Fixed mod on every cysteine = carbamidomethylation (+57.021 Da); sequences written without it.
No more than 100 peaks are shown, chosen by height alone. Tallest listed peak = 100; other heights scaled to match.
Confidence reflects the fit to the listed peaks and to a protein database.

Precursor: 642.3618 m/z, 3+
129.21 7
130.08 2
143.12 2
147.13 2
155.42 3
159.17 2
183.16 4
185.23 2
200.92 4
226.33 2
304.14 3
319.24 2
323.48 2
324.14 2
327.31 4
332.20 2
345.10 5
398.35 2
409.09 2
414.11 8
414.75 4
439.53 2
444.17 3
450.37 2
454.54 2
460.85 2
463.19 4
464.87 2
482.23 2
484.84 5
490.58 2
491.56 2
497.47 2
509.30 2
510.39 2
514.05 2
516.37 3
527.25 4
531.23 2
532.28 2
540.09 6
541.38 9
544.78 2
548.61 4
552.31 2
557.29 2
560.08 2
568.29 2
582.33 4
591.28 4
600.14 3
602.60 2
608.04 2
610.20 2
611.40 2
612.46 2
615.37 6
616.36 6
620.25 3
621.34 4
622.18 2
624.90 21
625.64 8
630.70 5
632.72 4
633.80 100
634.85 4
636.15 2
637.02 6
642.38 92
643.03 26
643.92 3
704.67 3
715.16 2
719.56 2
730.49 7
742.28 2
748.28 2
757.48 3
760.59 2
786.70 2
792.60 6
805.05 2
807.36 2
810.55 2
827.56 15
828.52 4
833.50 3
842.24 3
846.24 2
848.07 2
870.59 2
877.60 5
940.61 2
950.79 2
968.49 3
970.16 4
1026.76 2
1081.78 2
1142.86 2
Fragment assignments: y8 (827.56), y8++ (414.11), y7 (730.49), y15++ (792.60), y6 (615.37), y17++ (877.60), y8 iso1 (828.52), y5 (516.37), b8 (870.59), y1 (147.13), y9 (940.61)
Candidate: K[+43.0058]AVAELKSDIPDVQAGIK [0.45]; [+43.0058]-KAVAELKSDIPDVQAGIK [0.35]
Same sequence; the site is what is uncertain.
Neutral mass: 1924.064 Da

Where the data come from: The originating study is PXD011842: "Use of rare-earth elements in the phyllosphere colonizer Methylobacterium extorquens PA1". This one is from Methylorubrum extorquens PA1. Conditions of this sample: strain: PA1; material: bacterial cells; setting: in planta (Arabidopsis thaliana phyllosphere). Enzyme used for proteolysis: trypsin. MS instrument: Orbitrap Fusion | fragmentation: HCD. Expect fragment mass errors of up to 0.5 m/z.